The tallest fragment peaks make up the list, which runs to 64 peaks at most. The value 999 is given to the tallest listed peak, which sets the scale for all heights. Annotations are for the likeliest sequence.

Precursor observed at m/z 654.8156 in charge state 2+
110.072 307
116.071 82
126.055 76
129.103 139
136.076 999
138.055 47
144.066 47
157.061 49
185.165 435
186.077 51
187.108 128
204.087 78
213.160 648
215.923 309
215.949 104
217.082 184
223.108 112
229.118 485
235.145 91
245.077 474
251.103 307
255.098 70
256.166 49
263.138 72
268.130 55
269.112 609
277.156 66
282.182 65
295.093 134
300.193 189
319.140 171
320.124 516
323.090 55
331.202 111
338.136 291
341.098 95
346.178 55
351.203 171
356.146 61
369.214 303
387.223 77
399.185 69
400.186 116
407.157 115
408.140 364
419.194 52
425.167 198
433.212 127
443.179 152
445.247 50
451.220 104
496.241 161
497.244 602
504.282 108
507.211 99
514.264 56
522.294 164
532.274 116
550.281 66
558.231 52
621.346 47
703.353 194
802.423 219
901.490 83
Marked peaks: 319.140 [y2], 703.353 [y5], 802.423 [y6], 901.490 [y7], 245.077 [b2], 408.140 [b3], 507.211 [b4], 558.231 [y4-NH3], 217.082 [a2], 110.072 [Imm-H], 136.076 [Imm-Y]
Best hit: DEYVVKQQHY
Estimated confidence: very high
Explained intensity: 27%
Bond coverage: 5 of 9
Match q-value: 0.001
Source protein: Pupal cuticle protein Edg-78E (HERILL_LOCUS13157, A0A7R8V1W0)
Residues: 122-131
Stretches of unproven order: D1-E2, K6-Q8, H9-Y10

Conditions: The sample analysed here came from Hermetia illucens. Recorded for this sample: material: whole larvae; time: fifth-instar larvae, 24 h after challenge; treatment: untreated control; extract: 8 M urea lysate, ultrafiltration filtrate (peptides). The spectra come from peptides that were not subjected to protease digestion. Spectra were acquired by HCD fragmentation; the instrument was Q Exactive HF-X.